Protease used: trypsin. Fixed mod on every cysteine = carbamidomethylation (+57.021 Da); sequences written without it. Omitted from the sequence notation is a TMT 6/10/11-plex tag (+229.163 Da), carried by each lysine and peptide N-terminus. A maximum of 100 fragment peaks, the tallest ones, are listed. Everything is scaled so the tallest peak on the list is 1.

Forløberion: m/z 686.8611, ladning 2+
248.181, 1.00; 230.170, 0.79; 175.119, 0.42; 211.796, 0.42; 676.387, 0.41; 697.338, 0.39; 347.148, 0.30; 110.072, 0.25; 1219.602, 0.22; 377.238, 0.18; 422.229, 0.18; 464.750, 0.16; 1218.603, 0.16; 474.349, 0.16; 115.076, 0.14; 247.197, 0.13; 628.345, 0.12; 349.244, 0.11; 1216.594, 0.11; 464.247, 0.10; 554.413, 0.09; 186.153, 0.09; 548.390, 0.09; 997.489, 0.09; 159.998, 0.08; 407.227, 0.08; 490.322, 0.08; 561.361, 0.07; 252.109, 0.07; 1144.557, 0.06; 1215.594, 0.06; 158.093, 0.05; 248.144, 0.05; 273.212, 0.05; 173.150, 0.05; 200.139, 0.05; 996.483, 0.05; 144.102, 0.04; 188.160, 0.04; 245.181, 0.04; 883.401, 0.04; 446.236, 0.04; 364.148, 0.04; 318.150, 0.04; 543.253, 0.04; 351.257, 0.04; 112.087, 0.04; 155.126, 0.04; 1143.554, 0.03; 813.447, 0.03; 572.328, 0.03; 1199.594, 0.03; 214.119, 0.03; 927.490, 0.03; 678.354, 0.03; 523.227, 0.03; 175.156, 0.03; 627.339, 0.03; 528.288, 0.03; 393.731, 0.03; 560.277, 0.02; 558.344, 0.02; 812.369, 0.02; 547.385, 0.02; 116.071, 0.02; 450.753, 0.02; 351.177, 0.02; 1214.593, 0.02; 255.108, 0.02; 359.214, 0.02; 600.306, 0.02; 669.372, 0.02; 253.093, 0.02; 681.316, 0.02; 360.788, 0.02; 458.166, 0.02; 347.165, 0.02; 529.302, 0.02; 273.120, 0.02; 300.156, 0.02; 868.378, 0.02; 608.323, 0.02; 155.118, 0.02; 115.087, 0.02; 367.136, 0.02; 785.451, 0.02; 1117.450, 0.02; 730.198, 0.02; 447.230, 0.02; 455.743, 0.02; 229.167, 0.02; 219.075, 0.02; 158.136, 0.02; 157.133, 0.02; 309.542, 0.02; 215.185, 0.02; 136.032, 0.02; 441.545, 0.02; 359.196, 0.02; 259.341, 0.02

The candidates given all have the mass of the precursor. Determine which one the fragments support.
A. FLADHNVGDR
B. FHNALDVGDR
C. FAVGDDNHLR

Candidate A: FLADHNVGDR.

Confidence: 99%
Explained peaks: 110.072 [imm. H]; 112.087 [imm. R-NH3]; 158.093 [y1-NH3]; 175.119 [y1]; 230.170 [tag ion]; 273.120 [y2-NH3]; 300.156 [internal LAD]; 347.165 [y3]; 349.244 [a1]; 351.177 [internal HNV]; 367.136 [internal DHN]; 377.238 [b1]; 407.227 [b5(2+)]; 446.236 [y4]; 464.247 [b6(2+)]; 490.322 [b2]; 543.253 [y5-NH3]; 560.277 [y5]; 561.361 [b3]; 676.387 [b4]; 678.354 [precursor-NH3(2+)]; 697.338 [y6]; 785.451 [a5]; 812.369 [y7]; 813.447 [b5]; 883.401 [y8]; 927.490 [b6]; 996.483 [y9]